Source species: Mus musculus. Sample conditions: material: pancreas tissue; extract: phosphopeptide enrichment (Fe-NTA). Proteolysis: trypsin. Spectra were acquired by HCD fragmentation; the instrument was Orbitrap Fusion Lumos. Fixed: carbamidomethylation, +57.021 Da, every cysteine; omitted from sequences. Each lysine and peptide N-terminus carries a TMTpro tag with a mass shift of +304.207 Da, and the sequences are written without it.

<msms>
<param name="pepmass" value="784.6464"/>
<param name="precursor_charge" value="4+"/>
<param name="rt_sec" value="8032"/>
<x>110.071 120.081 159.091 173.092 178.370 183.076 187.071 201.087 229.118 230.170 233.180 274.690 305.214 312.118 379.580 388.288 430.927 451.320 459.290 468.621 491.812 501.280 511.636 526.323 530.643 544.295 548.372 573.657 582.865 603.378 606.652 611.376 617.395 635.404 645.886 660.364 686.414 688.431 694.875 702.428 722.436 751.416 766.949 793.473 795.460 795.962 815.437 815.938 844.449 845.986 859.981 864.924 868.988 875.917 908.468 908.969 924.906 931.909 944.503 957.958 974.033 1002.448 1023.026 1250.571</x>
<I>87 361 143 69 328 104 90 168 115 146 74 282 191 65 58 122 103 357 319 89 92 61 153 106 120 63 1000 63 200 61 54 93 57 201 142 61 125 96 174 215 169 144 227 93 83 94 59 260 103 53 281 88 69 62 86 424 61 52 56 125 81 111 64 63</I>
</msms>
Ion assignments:
mz,ion
451.320,y1+
548.372,y2+
274.690,y2++
635.404,y3+
722.436,y4+
793.473,y5+
491.812,b4++
660.364,b7++
864.924,b10++
957.958,b12++
617.395,y3-H2O+
526.323,b5-H3PO4++
582.865,b6-H3PO4++
611.376,b7-H3PO4++
694.875,b8-H3PO4++
751.416,b9-H3PO4++
815.938,b10-H3PO4++
844.449,b11-H3PO4++
908.969,b12-H3PO4++
1023.026,b14-H3PO4++
173.092,internal EA-CO
183.076,internal EA-H2O
187.071,internal EG
201.087,internal EA
229.118,internal EV
305.214,tag ion
Possible sequences: {"SSKAS(+79.97)LGS(+79.97)LEGEVEAEASSPK": 0.80, "S(+79.97)SKASLGS(+79.97)LEGEVEAEASSPK": 0.10, "SS(+79.97)KASLGS(+79.97)LEGEVEAEASSPK": 0.10}
Precursor neutral mass: 3134.556 Da